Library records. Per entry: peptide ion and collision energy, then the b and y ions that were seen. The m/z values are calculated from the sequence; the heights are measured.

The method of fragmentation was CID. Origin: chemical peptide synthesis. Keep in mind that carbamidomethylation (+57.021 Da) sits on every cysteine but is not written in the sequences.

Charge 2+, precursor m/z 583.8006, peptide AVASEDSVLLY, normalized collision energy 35
peak 171.113 / 1 <b2>
peak 182.081 / 28 <y1>
peak 242.150 / 1 <b3>
peak 295.165 / 20 <y2>
peak 329.182 / 2 <b4>
peak 408.249 / 15 <y3>
peak 458.225 / 8 <b5>
peak 507.318 / 4 <y4>
peak 573.251 / 5 <b6>
peak 594.350 / 3 <y5>
peak 660.284 / 4 <b7>
peak 709.377 / 6 <y6>
peak 759.352 / 17 <b8>
peak 838.419 / 3 <y7>
peak 872.436 / 37 <b9>
peak 925.451 / 3 <y8>
peak 985.520 / 100 <b10>
peak 996.488 / 3 <y9>

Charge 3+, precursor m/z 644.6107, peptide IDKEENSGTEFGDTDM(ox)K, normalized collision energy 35
peak 205.091 / 1 <y3^2>
peak 229.118 / 3 <b2>
peak 294.148 / 14 <y2>
peak 308.153 / 1 <b5^2>
peak 313.129 / 1 <y5^2>
peak 341.639 / 2 <y6^2>
peak 357.213 / 4 <b3>
peak 365.174 / 1 <b6^2>
peak 408.690 / 1 <b7^2>
peak 409.175 / 4 <y3>
peak 415.173 / 25 <y7^2>
peak 437.201 / 1 <b8^2>
peak 479.695 / 6 <y8^2>
peak 486.256 / 4 <b4>
peak 487.725 / 7 <b9^2>
peak 510.223 / 16 <y4>
peak 530.219 / 7 <y9^2>
peak 552.246 / 39 <b10^2>
peak 558.729 / 5 <y10^2>
peak 602.245 / 10 <y11^2>
peak 615.298 / 9 <b5>
peak 625.250 / 52 <y5>
peak 625.780 / 52 <b11^2>
peak 654.291 / 2 <b12^2>
peak 659.267 / 3 <y12^2>
peak 682.271 / 100 <y6>
peak 711.805 / 15 <b13^2>
peak 723.788 / 1 <y13^2>
peak 729.341 / 8 <b6>
peak 762.328 / 7 <b14^2>
peak 788.309 / 2 <y14^2>
peak 816.373 / 6 <b7>
peak 819.842 / 10 <b15^2>
peak 829.340 / 74 <y7>
peak 852.357 / 12 <y15^2>
peak 873.395 / 6 <b8>
peak 893.360 / 9 <b16^2>
peak 909.870 / 9 <y16^2>
peak 958.382 / 17 <y8>
peak 974.443 / 10 <b9>
peak 1059.430 / 3 <y9>
peak 1103.485 / 13 <b10>
peak 1116.451 / 2 <y10>
peak 1203.483 / 1 <y11>
peak 1250.554 / 1 <b11>
peak 1307.575 / 1 <b12>
peak 1317.526 / 1 <y12>
peak 1446.569 / 1 <y13>
peak 1638.677 / 1 <b15>

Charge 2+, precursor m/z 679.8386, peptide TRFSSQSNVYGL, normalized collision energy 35
peak 258.156 / 3 <b2>
peak 352.187 / 39 <y3>
peak 354.177 / 1 <b6^2>
peak 397.693 / 1 <b7^2>
peak 405.224 / 2 <b3>
peak 451.255 / 4 <y4>
peak 454.715 / 1 <b8^2>
peak 492.257 / 6 <b4>
peak 504.249 / 24 <b9^2>
peak 565.298 / 3 <y5>
peak 579.289 / 5 <b5>
peak 585.781 / 62 <b10^2>
peak 614.291 / 41 <b11^2>
peak 629.315 / 1 <y11^2>
peak 652.330 / 14 <y6>
peak 707.347 / 15 <b6>
peak 780.389 / 2 <y7>
peak 794.379 / 6 <b7>
peak 867.421 / 4 <y8>
peak 908.422 / 11 <b8>
peak 954.453 / 1 <y9>
peak 1007.490 / 100 <b9>
peak 1101.521 / 6 <y10>
peak 1170.554 / 15 <b10>
peak 1227.575 / 2 <b11>

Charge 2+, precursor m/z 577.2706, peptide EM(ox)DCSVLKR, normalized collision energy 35
peak 175.119 / 18 <y1>
peak 258.187 / 2 <y4^2>
peak 277.085 / 8 <b2>
peak 301.703 / 3 <y5^2>
peak 303.214 / 28 <y2>
peak 381.718 / 94 <y6^2>
peak 392.112 / 19 <b3>
peak 416.298 / 49 <y3>
peak 439.232 / 33 <y7^2>
peak 490.215 / 2 <b8^2>
peak 512.749 / 87 <y8^2>
peak 515.366 / 15 <y4>
peak 552.143 / 5 <b4>
peak 602.398 / 31 <y5>
peak 639.175 / 4 <b5>
peak 738.243 / 6 <b6>
peak 762.429 / 100 <y6>
peak 851.327 / 10 <b7>
peak 877.456 / 67 <y7>
peak 979.422 / 8 <b8>
peak 1024.491 / 1 <y8>

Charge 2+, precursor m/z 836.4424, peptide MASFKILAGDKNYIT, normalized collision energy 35
peak 233.150 / 1 <y2>
peak 290.117 / 1 <b3>
peak 396.213 / 1 <y3>
peak 396.228 / 1 <b7^2>
peak 437.185 / 1 <b4>
peak 441.222 / 1 <y8^2>
peak 497.764 / 1 <y9^2>
peak 510.256 / 1 <y4>
peak 554.306 / 1 <y10^2>
peak 565.280 / 4 <b5>
peak 581.818 / 1 <b11^2>
peak 618.353 / 2 <y11^2>
peak 638.351 / 10 <y5>
peak 638.840 / 10 <b12^2>
peak 678.364 / 14 <b6>
peak 720.371 / 35 <b13^2>
peak 735.404 / 4 <y13^2>
peak 753.378 / 3 <y6>
peak 770.922 / 2 <y14^2>
peak 776.913 / 100 <b14^2>
peak 791.448 / 28 <b7>
peak 810.399 / 13 <y7>
peak 862.486 / 26 <b8>
peak 881.436 / 10 <y8>
peak 919.507 / 3 <b9>
peak 994.520 / 9 <y9>
peak 1034.534 / 16 <b10>
peak 1107.604 / 8 <y10>
peak 1162.629 / 6 <b11>
peak 1235.699 / 2 <y11>
peak 1276.672 / 2 <b12>
peak 1382.768 / 1 <y12>
peak 1439.735 / 2 <b13>
peak 1469.800 / 1 <y13>
peak 1540.837 / 1 <y14>
peak 1552.819 / 1 <b14>

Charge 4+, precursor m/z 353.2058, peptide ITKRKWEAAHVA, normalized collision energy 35
peak 172.121 / 1 <b3^2>
peak 189.123 / 5 <y2>
peak 199.113 / 1 <y4^2>
peak 215.139 / 1 <b2>
peak 234.632 / 1 <y5^2>
peak 250.171 / 1 <b4^2>
peak 271.841 / 1 <b6^3>
peak 304.496 / 1 <y8^3>
peak 314.219 / 1 <b5^2>
peak 314.855 / 2 <b7^3>
peak 326.182 / 1 <y3>
peak 338.535 / 2 <b8^3>
peak 356.530 / 1 <y9^3>
peak 362.214 / 1 <b9^3>
peak 397.219 / 3 <y4>
peak 399.228 / 55 <y10^3>
peak 407.900 / 67 <b10^3>
peak 432.911 / 100 <y11^3>
peak 440.923 / 7 <b11^3>
peak 468.257 / 2 <y5>
peak 471.780 / 1 <b7^2>
peak 499.335 / 1 <b4>
peak 507.298 / 1 <b8^2>
peak 534.291 / 1 <y9^2>
peak 542.817 / 6 <b9^2>
peak 597.299 / 1 <y6>
peak 598.338 / 1 <y10^2>
peak 611.346 / 10 <b10^2>
peak 627.430 / 1 <b5>
peak 783.378 / 1 <y7>

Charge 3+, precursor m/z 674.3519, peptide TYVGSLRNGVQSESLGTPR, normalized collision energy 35
peak 265.118 / 22 <b2>
peak 272.166 / 17 <y5^2>
peak 272.172 / 17 <y2>
peak 315.682 / 1 <y6^2>
peak 364.187 / 12 <b3>
peak 373.219 / 22 <y3>
peak 389.216 / 2 <b7^2>
peak 421.208 / 2 <b4>
peak 423.719 / 1 <y8^2>
peak 430.241 / 86 <y4>
peak 446.238 / 1 <b8^2>
peak 474.749 / 3 <b9^2>
peak 487.749 / 8 <y9^2>
peak 508.240 / 2 <b5>
peak 524.283 / 10 <b10^2>
peak 537.283 / 2 <y10^2>
peak 543.325 / 21 <y5>
peak 565.794 / 2 <y11^2>
peak 588.312 / 25 <b11^2>
peak 621.324 / 7 <b6>
peak 622.815 / 12 <y12^2>
peak 630.357 / 47 <y6>
peak 696.349 / 41 <b13^2>
peak 700.866 / 6 <y13^2>
peak 739.865 / 20 <b14^2>
peak 757.408 / 4 <y14^2>
peak 759.400 / 7 <y7>
peak 777.425 / 6 <b7>
peak 796.407 / 52 <b15^2>
peak 800.924 / 9 <y15^2>
peak 824.918 / 32 <b16^2>
peak 829.434 / 62 <y16^2>
peak 846.432 / 20 <y8>
peak 875.442 / 14 <b17^2>
peak 878.969 / 100 <y17^2>
peak 891.468 / 5 <b8>
peak 923.968 / 2 <b18^2>
peak 948.490 / 2 <b9>
peak 960.500 / 2 <y18^2>
peak 974.490 / 14 <y9>
peak 1047.558 / 10 <b10>
peak 1073.559 / 1 <y10>
peak 1130.580 / 1 <y11>
peak 1175.617 / 1 <b11>
peak 1262.649 / 1 <b12>

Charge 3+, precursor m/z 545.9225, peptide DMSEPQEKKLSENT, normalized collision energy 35
peak 234.108 / 1 <y2>
peak 247.075 / 16 <b2>
peak 334.107 / 2 <b3>
peak 346.185 / 1 <y6^2>
peak 363.151 / 1 <y3>
peak 410.232 / 1 <y7^2>
peak 463.149 / 2 <b4>
peak 473.203 / 1 <b8^2>
peak 474.753 / 1 <y8^2>
peak 537.250 / 1 <b9^2>
peak 560.202 / 1 <b5>
peak 563.267 / 1 <y5>
peak 587.309 / 9 <y10^2>
peak 593.792 / 1 <b10^2>
peak 637.308 / 1 <b11^2>
peak 651.830 / 7 <y11^2>
peak 691.362 / 1 <y6>
peak 695.346 / 100 <y12^2>
peak 701.830 / 2 <b12^2>
peak 758.851 / 21 <b13^2>
peak 817.303 / 1 <b7>
peak 819.457 / 1 <y7>
peak 945.398 / 1 <b8>
peak 948.500 / 1 <y8>
peak 1073.493 / 1 <b9>
peak 1076.558 / 1 <y9>
peak 1173.611 / 1 <y10>
peak 1186.577 / 1 <b10>
peak 1302.654 / 1 <y11>
peak 1389.686 / 1 <y12>

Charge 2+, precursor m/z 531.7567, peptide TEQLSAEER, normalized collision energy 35
peak 175.119 / 3 <y1>
peak 231.098 / 36 <b2>
peak 296.140 / 2 <y5^2>
peak 304.162 / 11 <y2>
peak 359.156 / 28 <b3>
peak 416.712 / 48 <y7^2>
peak 433.204 / 20 <y3>
peak 472.240 / 47 <b4>
peak 481.233 / 3 <y8^2>
peak 504.241 / 41 <y4>
peak 559.272 / 12 <b5>
peak 591.273 / 89 <y5>
peak 630.309 / 7 <b6>
peak 704.357 / 64 <y6>
peak 759.352 / 6 <b7>
peak 832.416 / 100 <y7>
peak 888.395 / 3 <b8>
peak 961.458 / 1 <y8>

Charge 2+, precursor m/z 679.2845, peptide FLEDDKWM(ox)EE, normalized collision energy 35
peak 261.160 / 30 <b2>
peak 277.103 / 11 <y2>
peak 390.202 / 10 <b3>
peak 424.138 / 11 <y3>
peak 427.173 / 1 <y6^2>
peak 467.719 / 1 <b7^2>
peak 484.687 / 1 <y7^2>
peak 505.229 / 10 <b4>
peak 549.208 / 9 <y8^2>
peak 605.750 / 60 <y9^2>
peak 605.758 / 60 <b9^2>
peak 610.218 / 12 <y4>
peak 620.256 / 15 <b5>
peak 738.313 / 12 <y5>
peak 748.351 / 11 <b6>
peak 853.340 / 20 <y6>
peak 934.430 / 15 <b7>
peak 968.367 / 45 <y7>
peak 1081.466 / 51 <b8>
peak 1097.409 / 100 <y8>
peak 1210.493 / 13 <y9>
peak 1210.509 / 13 <b9>

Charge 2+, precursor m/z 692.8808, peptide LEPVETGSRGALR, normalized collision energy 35
peak 288.203 / 64 <y2>
peak 330.201 / 36 <y6^2>
peak 416.262 / 100 <y4>
peak 439.255 / 6 <b4>
peak 485.254 / 52 <b9^2>
peak 549.283 / 8 <b11^2>
peak 568.298 / 6 <b5>
peak 572.363 / 10 <y5>
peak 605.825 / 8 <b12^2>
peak 659.395 / 6 <y6>
peak 726.367 / 22 <b7>
peak 969.500 / 38 <b9>
peak 1026.521 / 3 <b10>
peak 1045.575 / 6 <y10>
peak 1097.559 / 39 <b11>
peak 1210.643 / 70 <b12>

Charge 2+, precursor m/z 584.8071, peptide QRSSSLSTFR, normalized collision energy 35
peak 175.119 / 41 <y1>
peak 285.167 / 35 <b2>
peak 312.179 / 18 <y5^2>
peak 322.187 / 18 <y2>
peak 330.177 / 7 <b6^2>
peak 372.199 / 14 <b3>
peak 399.211 / 5 <y7^2>
peak 423.235 / 48 <y3>
peak 424.217 / 15 <b8^2>
peak 442.727 / 12 <y8^2>
peak 459.231 / 51 <b4>
peak 510.267 / 88 <y4>
peak 520.778 / 67 <y9^2>
peak 546.263 / 38 <b5>
peak 623.351 / 20 <y5>
peak 659.347 / 34 <b6>
peak 710.383 / 46 <y6>
peak 746.379 / 24 <b7>
peak 797.415 / 30 <y7>
peak 847.427 / 37 <b8>
peak 884.447 / 100 <y8>
peak 994.495 / 70 <b9>
peak 1040.548 / 14 <y9>